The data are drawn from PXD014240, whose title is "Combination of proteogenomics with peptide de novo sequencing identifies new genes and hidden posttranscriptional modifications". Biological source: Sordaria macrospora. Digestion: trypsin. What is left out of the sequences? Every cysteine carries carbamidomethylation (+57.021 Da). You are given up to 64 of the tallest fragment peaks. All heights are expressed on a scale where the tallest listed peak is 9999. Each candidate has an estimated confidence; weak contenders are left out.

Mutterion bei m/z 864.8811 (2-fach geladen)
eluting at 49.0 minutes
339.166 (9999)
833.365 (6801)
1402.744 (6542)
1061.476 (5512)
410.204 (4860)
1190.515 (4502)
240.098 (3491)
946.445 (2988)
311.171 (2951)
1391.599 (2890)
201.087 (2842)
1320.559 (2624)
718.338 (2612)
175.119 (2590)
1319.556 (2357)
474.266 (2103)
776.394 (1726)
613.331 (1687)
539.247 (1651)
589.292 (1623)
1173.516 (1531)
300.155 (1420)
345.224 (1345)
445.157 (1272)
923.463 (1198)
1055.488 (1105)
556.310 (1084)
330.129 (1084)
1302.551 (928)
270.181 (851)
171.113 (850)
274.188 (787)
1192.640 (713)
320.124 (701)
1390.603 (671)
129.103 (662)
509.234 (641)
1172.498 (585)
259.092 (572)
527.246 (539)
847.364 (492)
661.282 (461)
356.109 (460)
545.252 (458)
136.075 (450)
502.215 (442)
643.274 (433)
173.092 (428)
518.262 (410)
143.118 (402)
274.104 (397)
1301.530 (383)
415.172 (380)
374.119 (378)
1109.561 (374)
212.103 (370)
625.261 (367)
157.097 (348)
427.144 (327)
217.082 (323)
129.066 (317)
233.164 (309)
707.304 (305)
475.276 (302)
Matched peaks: {"y1 +R": 175.119, "y2 +V": 274.188, "y3 +A": 345.224, "y4 +E": 474.266, "y5 +D": 589.292, "y6 +E": 718.338, "y7 +D": 833.365, "y8 +I": 946.445, "y9 +D": 1061.476, "y10 +E": 1190.515, "y11 +E": 1319.556, "y12 +A": 1390.603, "b2 +(pyro)-QQ": 240.098, "b3 +V": 339.166, "b4 +A": 410.204, "b5 +E": 539.247, "y10-H2O": 1172.498, "a2": 212.103, "a3": 311.171, "VA-CO internal": 143.118, "VA internal": 171.113, "AE-CO internal": 173.092, "AE internal": 201.087, "EE internal": 259.092, "VAE internal": 300.155, "AEE internal": 330.129, "EED-H2O internal": 356.109, "EED internal": 374.119, "AEED internal": 445.157, "y11 M+1": 1320.559}
Candidate sequences:
  (pyro)-QQVAEEDIDEDEAVR, probability 99%
Modifications: cyclisation to pyroglutamate on the N-terminus; Chemical formula: C70H109N19O32; Matched intensity: 70%; Bonds covered: 13 of 14; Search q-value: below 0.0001; From protein: DUF7721 domain-containing protein (SMACR_00186, A0A8S9A4J2); Protein's organism: Sordaria macrospora; Neutral mass: 1727.748 Da